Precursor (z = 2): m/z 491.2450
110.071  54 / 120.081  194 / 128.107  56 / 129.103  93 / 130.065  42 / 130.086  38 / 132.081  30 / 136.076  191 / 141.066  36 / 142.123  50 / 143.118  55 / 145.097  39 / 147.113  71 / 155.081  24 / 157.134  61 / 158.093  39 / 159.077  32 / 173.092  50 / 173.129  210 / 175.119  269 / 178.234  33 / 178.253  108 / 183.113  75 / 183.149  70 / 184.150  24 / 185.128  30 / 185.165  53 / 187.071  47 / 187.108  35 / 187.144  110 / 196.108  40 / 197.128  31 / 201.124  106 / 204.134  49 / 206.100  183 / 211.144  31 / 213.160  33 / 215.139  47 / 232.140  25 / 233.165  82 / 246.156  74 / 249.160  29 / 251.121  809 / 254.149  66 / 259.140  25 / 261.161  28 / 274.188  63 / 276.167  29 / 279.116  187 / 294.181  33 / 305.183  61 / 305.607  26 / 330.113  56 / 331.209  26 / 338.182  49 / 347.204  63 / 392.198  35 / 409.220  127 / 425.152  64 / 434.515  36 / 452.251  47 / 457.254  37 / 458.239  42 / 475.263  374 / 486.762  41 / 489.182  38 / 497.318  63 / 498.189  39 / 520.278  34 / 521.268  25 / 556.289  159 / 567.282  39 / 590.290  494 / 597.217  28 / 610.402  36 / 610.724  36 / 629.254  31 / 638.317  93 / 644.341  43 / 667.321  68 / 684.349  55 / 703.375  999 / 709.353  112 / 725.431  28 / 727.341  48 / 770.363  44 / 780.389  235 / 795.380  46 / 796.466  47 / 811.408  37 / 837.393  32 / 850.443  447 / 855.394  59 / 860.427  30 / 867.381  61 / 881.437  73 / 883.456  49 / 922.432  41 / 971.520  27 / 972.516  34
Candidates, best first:
1) MFLDQATR, probability 99%
Theoretical neutral mass: 980.4750 Da; Precursor mass error: +0.5 ppm; Intensity explained: 47%; Bond coverage: 7 of 7; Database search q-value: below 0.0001; Observed mass: 980.475 Da; Order taken from the database: none
Identified fragments: 120.081 F immonium, 145.097 internal-AT-CO, 155.081 internal-AT-H2O, 158.093 y1-NH3, 173.092 internal-AT, 175.119 y1, 233.165 internal-FL-CO, 251.121 a2, 259.140 y2-NH3, 261.161 internal-FL, 276.167 y2, 279.116 b2, 347.204 y3, 392.198 b3, 457.254 y4-H2O, 458.239 y4-NH3, 475.263 y4, 590.290 y5, 703.375 y6, 850.443 y7
Likely co-fragmented peptide: VTAAADFTGK/2 at m/z 490.76, with 147.113 y1, 201.124 b2, 204.134 y2, 305.183 y3, 452.251 y4, 638.317 y6, 709.353 y7, 780.389 y8, 881.437 y9

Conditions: The sample was taken from Moorella thermoacetica ATCC 39073. Experimental condition: strain: ATCC 39073. The protease used was trypsin. The fragmentation method was HCD, and the measurements were made on Orbitrap Fusion Lumos.